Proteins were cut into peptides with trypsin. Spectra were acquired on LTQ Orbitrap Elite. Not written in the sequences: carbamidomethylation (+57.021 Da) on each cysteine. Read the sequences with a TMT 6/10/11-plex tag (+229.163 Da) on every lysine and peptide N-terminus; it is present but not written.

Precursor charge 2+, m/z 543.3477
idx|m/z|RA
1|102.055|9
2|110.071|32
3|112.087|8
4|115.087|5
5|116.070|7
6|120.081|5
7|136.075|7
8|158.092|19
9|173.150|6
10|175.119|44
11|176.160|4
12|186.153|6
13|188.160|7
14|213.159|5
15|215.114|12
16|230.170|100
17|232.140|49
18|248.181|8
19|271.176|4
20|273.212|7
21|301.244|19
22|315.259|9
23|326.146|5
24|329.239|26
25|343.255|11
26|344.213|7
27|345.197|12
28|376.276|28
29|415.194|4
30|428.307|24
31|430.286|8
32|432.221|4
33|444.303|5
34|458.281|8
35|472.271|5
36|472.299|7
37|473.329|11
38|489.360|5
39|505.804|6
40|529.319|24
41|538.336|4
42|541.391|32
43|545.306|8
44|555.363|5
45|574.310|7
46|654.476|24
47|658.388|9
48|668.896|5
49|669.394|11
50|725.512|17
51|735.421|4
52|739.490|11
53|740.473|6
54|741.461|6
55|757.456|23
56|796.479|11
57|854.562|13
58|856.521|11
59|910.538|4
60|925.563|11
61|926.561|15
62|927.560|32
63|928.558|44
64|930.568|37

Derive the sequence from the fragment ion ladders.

A precursor at m/z 543.3477 with charge 2+ means a neutral mass of 1084.681 Da.

y series, read from the C-terminus, starting from water plus a proton (19.018):
y1 175.119: +156.101 = R
y2 232.140: +57.021 = G
y4 432.221: +200.081 = tentatively A + E, order unknown
y5 545.306: +113.085 = L/I
y6 658.388: +113.082 = L/I
y7 757.456: +99.068 = V
Taking the last y ion from MH+ leaves 328.23 = V with the terminal +229.16

In the b series, reading runs from the N-terminus and begins at a proton (1.007):
b1 329.239: +328.232 = V with the terminal +229.16
b2 428.307: +99.068 = V
b3 541.391: +113.084 = L/I
b4 654.476: +113.085 = L/I
b5 725.512: +71.036 = A
b6 854.562: +129.050 = E
From: last b ion; to: whole peptide (MH+ - H2O); difference: 213.12 = tentatively G + R, or N + V, order unknown

We match the spectrum to VVLLAEGR, calculated mass 1084.681 Da. Caveat: nothing in these steps tells L from I.

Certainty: firm
Peak identities: 102.055 -> immonium E, 112.087 -> immonium R-NH3, 158.092 -> y1-NH3, 175.119 -> y1, 215.114 -> y2-NH3, 230.170 -> whole tag, 232.140 -> y2, 301.244 -> a1, 329.239 -> b1, 415.194 -> y4-NH3, 428.307 -> b2, 432.221 -> y4, 541.391 -> b3, 545.306 -> y5, 654.476 -> b4, 658.388 -> y6, 725.512 -> b5, 757.456 -> y7, 854.562 -> b6